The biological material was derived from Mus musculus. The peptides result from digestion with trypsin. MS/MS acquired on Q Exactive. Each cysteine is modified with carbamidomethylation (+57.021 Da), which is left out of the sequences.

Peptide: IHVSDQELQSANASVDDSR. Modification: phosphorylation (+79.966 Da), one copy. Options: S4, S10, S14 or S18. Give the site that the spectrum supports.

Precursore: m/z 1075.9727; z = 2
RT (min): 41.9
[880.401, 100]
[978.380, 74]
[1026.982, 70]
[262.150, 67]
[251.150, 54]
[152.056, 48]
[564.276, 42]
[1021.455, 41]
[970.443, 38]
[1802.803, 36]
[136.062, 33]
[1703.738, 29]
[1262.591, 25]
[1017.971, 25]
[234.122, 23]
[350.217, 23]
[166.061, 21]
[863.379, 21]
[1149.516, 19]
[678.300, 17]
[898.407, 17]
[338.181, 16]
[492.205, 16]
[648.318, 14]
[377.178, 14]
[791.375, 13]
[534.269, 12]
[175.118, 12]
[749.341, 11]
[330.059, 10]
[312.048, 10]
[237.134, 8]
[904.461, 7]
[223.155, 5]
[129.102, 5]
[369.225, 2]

Fits S4, not S10: y10 at 1021.455, y11 at 1149.516 and y12 at 1262.591. The modification must be on S4, not on S14, to fit y8 at 863.379, y10 at 1021.455 and y12 at 1262.591. For y2 at 262.150, y10 at 1021.455 and y12 at 1262.591, S4 gives a match and placement on S18 gives none. The position is S4, as in IHVS(+79.97)DQELQSANASVDDSR.

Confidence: confident, 99%
Peak identities: y1 (175.118) | a2 (223.155) | int HV (237.134) | b2 (251.150) | y2 (262.150) | b3 (350.217) | y3 (377.178) | y4 (492.205) | b5-H3PO4 (534.269) | y6 (678.300) | y7 (749.341) | b7-H3PO4 (791.375) | y8 (863.379) | b8-H3PO4 (904.461) | y18-H3PO4++ (970.443) | y10 (1021.455) | prec-H3PO4++ (1026.982) | y11 (1149.516) | y12 (1262.591) | y16-H3PO4 (1703.738) | y17-H3PO4 (1802.803)